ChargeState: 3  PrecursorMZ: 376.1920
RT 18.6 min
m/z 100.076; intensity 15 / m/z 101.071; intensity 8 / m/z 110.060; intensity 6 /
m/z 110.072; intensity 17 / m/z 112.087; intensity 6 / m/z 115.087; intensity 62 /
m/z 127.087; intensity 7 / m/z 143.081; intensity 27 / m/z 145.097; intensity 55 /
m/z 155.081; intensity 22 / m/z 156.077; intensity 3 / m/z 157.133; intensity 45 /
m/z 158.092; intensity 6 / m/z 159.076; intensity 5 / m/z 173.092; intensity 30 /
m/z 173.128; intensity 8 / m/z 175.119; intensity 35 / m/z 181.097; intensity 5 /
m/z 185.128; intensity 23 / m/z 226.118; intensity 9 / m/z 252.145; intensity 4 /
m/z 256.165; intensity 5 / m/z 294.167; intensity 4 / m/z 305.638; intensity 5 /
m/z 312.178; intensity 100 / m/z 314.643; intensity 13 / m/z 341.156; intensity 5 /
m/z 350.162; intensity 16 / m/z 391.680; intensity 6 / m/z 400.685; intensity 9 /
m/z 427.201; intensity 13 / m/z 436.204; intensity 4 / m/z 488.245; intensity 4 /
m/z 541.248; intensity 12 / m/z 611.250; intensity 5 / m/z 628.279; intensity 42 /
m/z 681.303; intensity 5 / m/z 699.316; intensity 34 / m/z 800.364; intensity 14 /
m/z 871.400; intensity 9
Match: AAIATASNDHR [99%]
PTMs: none; Calculated mass: 1125.5527 Da; Backbone bonds with an ion: 9 of 10; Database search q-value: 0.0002; Neutral mass: 1125.554 Da
Peaks accounted for: immonium H = 110.072, immonium R-17 = 112.087, a2 = 115.087, b2 = 143.081, internal-AT-28 = 145.097, internal-AT-18 = 155.081, internal-AI-28 = 157.133, y1-17 = 158.092, internal-AS = 159.076, internal-AT = 173.092, y1 = 175.119, internal-AI = 185.128, b3 = 256.165, y2-18 = 294.167, y5-18^2+ = 305.638, y2 = 312.178, y5^2+ = 314.643, y6-18^2+ = 341.156, y6^2+ = 350.162, y7-18^2+ = 391.680, y7^2+ = 400.685, y3 = 427.201, y8^2+ = 436.204, y4 = 541.248, y5-17 = 611.250, y5 = 628.279, y6-18 = 681.303, y6 = 699.316, y7 = 800.364, y8 = 871.400

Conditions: The sample analysed here came from Synechococcus elongatus PCC 7942 = FACHB-805. Experimental condition: strain: PCC 7942; material: isolated thylakoid membranes; genotype: wild type; medium: BG11; treatment: growth light (40 µmol photons m-2 s-1); time: 14 days. Proteolytic enzyme: trypsin. The instrument used was Q Exactive.